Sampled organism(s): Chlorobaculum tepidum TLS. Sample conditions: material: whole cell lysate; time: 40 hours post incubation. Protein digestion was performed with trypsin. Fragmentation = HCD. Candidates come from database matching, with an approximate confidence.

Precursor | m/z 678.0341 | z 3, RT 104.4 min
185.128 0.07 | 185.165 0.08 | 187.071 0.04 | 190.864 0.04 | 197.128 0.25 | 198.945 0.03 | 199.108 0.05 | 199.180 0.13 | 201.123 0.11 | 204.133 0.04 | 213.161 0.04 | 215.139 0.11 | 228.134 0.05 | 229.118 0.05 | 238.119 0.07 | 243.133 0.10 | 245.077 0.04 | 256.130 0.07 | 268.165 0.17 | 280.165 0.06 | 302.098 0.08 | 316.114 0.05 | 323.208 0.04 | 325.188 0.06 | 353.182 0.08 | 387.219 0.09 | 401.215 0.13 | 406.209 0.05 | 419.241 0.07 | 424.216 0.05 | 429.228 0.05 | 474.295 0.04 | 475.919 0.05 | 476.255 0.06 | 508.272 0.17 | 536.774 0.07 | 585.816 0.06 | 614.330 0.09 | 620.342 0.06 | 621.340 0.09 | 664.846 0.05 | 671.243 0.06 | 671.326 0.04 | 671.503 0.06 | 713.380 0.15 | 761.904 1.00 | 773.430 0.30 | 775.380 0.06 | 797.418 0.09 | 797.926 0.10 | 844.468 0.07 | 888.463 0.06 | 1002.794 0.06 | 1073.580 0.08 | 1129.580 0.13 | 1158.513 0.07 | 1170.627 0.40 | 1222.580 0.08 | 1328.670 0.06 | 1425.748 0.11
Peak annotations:
  197.13 internal-PV
  215.14 a2
  238.12 internal-PSA-H2O
  243.13 b2
  256.13 internal-PSA
  268.17 internal-PVA
  353.18 internal-APPS
  387.22 y6 2+
  401.22 y3
  424.22 internal-PSAPA
  585.82 y11 2+
  621.34 y12 2+
  664.85 y13 2+
  713.38 y14 2+
  761.90 y15 2+
  773.43 y6
  797.42 y16 2+
  797.93 y16 2+ isotope
  844.47 y7
  1073.58 y10
  1170.63 y11
  1425.75 y14
Call: LEPVAPPSAPASAAPFKPER
Estimated probability: 0.99
Other contenders: n/a
Formula: C93H146N24O27 | Calculated mass: 2031.0789 Da | Error: +0.8 ppm | Matched intensity: 59% | Cleavages seen: 11 of 19 | Taxon: Chlorobaculum tepidum